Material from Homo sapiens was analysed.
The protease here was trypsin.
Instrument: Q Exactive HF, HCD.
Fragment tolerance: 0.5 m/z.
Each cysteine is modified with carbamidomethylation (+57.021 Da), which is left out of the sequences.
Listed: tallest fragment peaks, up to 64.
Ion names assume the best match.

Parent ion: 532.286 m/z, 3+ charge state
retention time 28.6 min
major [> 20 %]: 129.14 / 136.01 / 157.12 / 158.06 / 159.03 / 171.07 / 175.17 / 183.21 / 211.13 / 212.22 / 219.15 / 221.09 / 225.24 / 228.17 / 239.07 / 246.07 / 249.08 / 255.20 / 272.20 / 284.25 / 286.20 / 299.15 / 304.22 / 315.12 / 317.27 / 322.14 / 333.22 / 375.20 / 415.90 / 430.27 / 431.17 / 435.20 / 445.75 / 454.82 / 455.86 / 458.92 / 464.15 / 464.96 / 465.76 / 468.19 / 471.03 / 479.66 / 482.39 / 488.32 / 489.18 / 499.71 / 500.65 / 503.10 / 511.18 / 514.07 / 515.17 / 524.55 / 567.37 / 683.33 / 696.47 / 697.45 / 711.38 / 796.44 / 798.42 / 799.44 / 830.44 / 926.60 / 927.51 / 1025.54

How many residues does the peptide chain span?
Peptide length = 15 residues.

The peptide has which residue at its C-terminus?
It is arginine (R).

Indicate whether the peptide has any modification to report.
No, nothing to report.

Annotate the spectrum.
175.17 y(1) +R | 246.07 y(2) +A | 317.27 y(3) +A | 430.27 y(4) +L | 567.37 y(5) +H | 711.38 y(7) +GS | 798.42 y(8) +S | 926.60 y(9) +Q | 464.15 y(9)++ | 1025.54 y(10) +V | 322.14 b(3) +AIH | 515.17 b(10)++ | 228.17 y(2)-H2O | 299.15 y(3)-H2O | 304.22 b(3)-H2O | 157.12 a(2) or y(1)-H2O | 471.03 y(13)+++ or b(9)++ | 431.17 y(4) M+1 | 799.44 y(8) M+1

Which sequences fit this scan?
AIHTFVQSGSHLAAR
Match confidence: almost certain
Close rivals: none found

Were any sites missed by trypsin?
Zero.

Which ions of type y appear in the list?
y1, y2, y3, y4, y5, y7, y8, y9 and y10.

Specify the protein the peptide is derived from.
Catalase (CAT, P04040), residues 508 to 522.